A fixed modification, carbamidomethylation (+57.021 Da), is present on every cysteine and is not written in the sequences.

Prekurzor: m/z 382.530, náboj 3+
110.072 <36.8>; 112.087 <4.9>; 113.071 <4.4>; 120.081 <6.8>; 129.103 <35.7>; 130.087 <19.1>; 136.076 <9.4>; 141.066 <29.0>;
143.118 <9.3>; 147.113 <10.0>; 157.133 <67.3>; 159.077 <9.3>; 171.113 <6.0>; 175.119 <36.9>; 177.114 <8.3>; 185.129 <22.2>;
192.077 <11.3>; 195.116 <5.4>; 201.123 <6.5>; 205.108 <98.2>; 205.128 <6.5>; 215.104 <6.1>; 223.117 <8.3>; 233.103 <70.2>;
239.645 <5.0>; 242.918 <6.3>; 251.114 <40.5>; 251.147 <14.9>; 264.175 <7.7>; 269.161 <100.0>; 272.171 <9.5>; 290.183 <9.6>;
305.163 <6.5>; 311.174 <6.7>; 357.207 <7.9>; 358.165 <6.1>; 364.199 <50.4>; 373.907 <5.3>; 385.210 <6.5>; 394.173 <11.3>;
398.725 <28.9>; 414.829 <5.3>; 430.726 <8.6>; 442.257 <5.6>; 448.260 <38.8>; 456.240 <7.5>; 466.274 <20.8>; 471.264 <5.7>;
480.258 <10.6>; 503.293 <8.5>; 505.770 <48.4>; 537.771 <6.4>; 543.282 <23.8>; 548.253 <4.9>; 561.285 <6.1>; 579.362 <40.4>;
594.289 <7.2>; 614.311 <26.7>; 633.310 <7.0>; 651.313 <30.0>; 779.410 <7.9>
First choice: ADVM[Oxidation]ADRVPR
Confidence: fairly confident, 90%
Elemental formula: C46H80N16O16S; Backbone bonds with an ion: 7 of 9; Organism: Homo sapiens; Precursor neutral mass: 1144.568 Da; Order not fixed by the main ion series: A5-D6, R7-V8
Peak annotations: 112.087: immonium R-NH3 | 159.077: a2 | 175.119: y1 | 264.175: y4^2 | 272.171: y2 | 357.207: y6^2 | 398.725: y7-CH4SO^2 | 430.726: y7^2 | 448.260: y8-CH4SO^2 | 480.258: y8^2 | 505.770: y9-CH4SO^2 | 537.771: y9^2

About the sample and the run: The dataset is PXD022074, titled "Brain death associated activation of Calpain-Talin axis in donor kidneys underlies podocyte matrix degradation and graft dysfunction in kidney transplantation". Material from Homo sapiens was analysed. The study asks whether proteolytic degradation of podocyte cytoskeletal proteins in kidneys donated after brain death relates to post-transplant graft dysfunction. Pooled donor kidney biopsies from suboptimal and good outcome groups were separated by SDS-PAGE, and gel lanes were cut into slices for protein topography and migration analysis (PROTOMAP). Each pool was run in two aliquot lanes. Sample conditions: run type: fraction series; material: kidney cortex biopsy, pooled; fraction: gel slice 17. enzyme=trypsin. MS/MS acquired on Q Exactive HF.